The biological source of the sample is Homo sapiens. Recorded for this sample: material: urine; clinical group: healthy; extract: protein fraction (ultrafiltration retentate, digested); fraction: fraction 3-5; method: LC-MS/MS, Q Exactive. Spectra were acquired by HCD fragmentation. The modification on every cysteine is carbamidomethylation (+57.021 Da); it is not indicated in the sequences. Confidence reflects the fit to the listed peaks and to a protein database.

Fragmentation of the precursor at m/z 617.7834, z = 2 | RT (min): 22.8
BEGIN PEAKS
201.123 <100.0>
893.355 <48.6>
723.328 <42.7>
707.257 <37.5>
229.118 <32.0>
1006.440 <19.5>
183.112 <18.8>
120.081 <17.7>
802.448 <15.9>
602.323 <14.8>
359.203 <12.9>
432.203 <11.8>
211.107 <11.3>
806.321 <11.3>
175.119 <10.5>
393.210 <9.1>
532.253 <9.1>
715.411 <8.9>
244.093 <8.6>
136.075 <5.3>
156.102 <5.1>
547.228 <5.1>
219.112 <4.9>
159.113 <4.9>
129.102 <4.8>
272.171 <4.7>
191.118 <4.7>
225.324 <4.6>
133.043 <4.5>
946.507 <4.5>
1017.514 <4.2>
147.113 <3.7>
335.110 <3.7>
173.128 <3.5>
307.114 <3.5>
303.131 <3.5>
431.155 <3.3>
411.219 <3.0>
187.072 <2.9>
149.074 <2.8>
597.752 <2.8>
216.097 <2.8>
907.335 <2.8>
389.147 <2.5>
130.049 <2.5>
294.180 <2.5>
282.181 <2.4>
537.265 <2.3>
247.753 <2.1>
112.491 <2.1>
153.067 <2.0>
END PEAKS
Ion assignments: [(175.119, "y1"), (272.171, "y2"), (432.203, "y3"), (547.228, "y4"), (707.257, "y5"), (806.321, "y6"), (893.355, "y7"), (1006.440, "y8"), (229.118, "b2"), (211.107, "b2-H2O"), (411.219, "b4-H2O"), (201.123, "a2"), (133.043, "imm C(cam)")]
Best hit: EVISVCDCPR
Confidence in the match: 99%
PTMs: only the fixed ones | Calculated monoisotopic mass: 1233.5482 Da | Bonds covered: 8 of 9 | Protein: Serine protease hepsin (HPN, P05981) | Stretches of unproven order: E1-V2